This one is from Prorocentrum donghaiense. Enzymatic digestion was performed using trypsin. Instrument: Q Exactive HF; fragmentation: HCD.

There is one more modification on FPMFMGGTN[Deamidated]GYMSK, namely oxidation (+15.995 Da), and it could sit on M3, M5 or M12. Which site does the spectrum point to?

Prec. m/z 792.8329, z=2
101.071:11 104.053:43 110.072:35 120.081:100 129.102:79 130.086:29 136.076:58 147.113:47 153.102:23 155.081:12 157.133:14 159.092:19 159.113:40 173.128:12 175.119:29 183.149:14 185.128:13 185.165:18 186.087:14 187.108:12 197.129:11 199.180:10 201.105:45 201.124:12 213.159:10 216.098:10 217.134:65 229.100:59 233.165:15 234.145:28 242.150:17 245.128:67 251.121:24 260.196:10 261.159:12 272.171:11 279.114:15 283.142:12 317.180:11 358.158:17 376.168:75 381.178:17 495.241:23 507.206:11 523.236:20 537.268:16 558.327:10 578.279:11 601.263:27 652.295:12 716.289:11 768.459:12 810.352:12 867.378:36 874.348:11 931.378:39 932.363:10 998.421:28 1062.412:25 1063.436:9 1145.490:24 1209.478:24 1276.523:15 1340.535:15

Assigned site M12: FPMFMGGTN[Deamidated]GYM[Oxidation]SK. The fragment evidence, y3 at 381.178, y5 at 601.263 and y9 at 931.378, agrees with M12 but not with M5. The observation of b3 at 376.168, y5 at 601.263 and y9 at 931.378 is consistent with M12 and inconsistent with M3.

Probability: 99%
Identified fragments:
y1 147.113
y2 234.145
y3 381.178
y5 601.263
y6 716.289
y8 874.348
y9 931.378
y10 1062.412
y11 1209.478
y12 1340.535
b2 245.128
b3 376.168
b4 523.236
y1-H2O 129.102
y1-NH3 130.086
y3-CH4SO 317.180
y5-CH4SO 537.268
y6-CH4SO 652.295
y9-CH4SO 867.378
y10-CH4SO 998.421
y11-CH4SO 1145.490
y12-CH4SO 1276.523
b3-H2O 358.158
a2 217.134
a4 495.241
internal PM-CO 201.105
internal GGT 216.098
internal PM 229.100
internal MF-CO 251.121
internal MF 279.114
internal PMFM 507.206
immonium M 104.053
immonium F 120.081
immonium Y 136.076